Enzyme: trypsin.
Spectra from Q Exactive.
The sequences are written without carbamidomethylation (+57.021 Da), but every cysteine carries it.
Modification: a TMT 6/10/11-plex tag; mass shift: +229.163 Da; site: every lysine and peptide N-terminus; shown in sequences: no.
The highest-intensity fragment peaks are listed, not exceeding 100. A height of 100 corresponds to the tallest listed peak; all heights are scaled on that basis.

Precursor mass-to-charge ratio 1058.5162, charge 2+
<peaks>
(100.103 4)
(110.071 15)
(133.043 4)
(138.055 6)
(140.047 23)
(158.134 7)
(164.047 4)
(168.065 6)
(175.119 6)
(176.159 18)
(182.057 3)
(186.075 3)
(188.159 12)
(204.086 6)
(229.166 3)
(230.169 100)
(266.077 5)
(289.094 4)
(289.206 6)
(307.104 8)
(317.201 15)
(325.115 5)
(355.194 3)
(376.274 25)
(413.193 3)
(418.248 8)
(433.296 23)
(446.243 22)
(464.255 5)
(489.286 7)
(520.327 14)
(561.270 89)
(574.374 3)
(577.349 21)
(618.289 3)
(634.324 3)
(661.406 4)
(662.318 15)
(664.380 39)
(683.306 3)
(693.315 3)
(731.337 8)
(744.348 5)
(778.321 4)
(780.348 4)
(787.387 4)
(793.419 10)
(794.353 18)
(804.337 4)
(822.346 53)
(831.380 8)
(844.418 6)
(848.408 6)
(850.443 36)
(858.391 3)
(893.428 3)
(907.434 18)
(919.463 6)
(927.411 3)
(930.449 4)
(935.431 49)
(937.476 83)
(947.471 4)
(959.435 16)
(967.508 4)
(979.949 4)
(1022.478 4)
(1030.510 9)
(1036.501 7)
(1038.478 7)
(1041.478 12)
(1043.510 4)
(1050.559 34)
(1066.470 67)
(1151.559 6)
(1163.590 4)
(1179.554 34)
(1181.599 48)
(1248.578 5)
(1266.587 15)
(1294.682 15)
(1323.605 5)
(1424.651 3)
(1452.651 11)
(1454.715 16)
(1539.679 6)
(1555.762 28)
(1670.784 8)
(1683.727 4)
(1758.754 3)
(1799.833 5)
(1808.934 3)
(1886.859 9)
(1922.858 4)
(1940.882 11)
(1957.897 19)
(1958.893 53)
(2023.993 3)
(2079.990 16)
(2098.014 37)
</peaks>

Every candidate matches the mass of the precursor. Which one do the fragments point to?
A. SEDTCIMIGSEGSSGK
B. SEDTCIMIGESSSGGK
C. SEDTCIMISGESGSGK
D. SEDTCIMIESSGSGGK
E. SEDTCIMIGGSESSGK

SEDTCIMISGESGSGK (C). Matched fragment ions of the b and y series: 24 for A, 23 for B, 28 for C, 21 for D and 20 for E.

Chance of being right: 0.99
Assigned peaks: Imm-C(cam) (133.043); cleaved tag (230.169); a1 (289.206); b1 (317.201); y1 (376.274); a2 (418.248); y2 (433.296); b2 (446.243); y3 (520.327); b3 (561.270); y4 (577.349); a4 (634.324); b4 (662.318); y5 (664.380); y6 (793.419); a5 (794.353); b5-H2O (804.337); b5 (822.346); y7 (850.443); a6 (907.434); y8-H2O (919.463); b6 (935.431); y8 (937.476); a7 (1038.478); y9 (1050.559); b7 (1066.470); a8 (1151.559); y10-H2O (1163.590); b8 (1179.554); y10 (1181.599); b9-H2O (1248.578); b9 (1266.587); y11 (1294.682); b10 (1323.605); a11 (1424.651); b11 (1452.651); y12 (1454.715); b12 (1539.679); y13 (1555.762); y14 (1670.784); b14 (1683.727); y15 (1799.833)